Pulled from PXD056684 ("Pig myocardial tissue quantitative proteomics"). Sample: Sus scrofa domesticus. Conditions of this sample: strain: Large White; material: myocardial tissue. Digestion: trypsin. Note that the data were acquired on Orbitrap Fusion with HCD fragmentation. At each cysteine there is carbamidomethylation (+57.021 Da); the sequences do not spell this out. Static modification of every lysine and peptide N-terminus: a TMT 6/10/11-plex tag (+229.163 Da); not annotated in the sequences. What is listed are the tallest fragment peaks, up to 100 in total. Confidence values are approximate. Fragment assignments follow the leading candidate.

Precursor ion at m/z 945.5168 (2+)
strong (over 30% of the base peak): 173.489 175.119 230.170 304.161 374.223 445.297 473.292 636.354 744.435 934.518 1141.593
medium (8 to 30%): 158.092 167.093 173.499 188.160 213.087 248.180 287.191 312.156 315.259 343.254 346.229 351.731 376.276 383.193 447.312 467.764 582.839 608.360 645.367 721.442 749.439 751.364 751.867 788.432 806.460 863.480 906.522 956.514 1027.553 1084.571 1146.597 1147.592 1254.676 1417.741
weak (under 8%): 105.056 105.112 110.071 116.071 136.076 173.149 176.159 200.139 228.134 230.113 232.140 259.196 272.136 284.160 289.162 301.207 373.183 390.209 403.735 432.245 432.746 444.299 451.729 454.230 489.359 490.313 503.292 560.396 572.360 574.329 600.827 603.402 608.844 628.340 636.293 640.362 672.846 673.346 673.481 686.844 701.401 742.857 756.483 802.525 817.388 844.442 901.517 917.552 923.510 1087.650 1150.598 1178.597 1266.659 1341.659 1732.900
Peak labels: 136.076 = imm(Y), 158.092 = y1-NH3, 175.119 = y1, 213.087 = int(PD), 228.134 = int(IGG), 230.170 = cleaved tag, 232.140 = y2, 259.196 = a1, 272.136 = y3-NH3, 287.191 = b1, 289.162 = y3, 312.156 = int(PDV), 346.229 = a2, 373.183 = y4-NH3, 374.223 = b2, 383.193 = int(APDV), 390.209 = y4, 445.297 = a3, 454.230 = int(PDVAA), 473.292 = b3, 503.292 = y5, 574.329 = y6, 608.360 = a4, 628.340 = y7-NH3, 636.354 = b4, 645.367 = y7, 721.442 = a5, 744.435 = y8, 749.439 = b5, 806.460 = b6, 863.480 = b7, 906.522 = a8, 934.518 = b8, 956.514 = y10, 1027.553 = y11, 1084.571 = y12, 1141.593 = y13, 1146.597 = b10, 1147.592 = b10 isotope, 1254.676 = y14, 1417.741 = y15
Candidates, best first:
  GSVYIGGAPDVAALTGGR [very strong]
Mods: only the fixed ones; Formula: C80[13C]4H137N22[15N]O26; Precursor mass error: -1.0 ppm; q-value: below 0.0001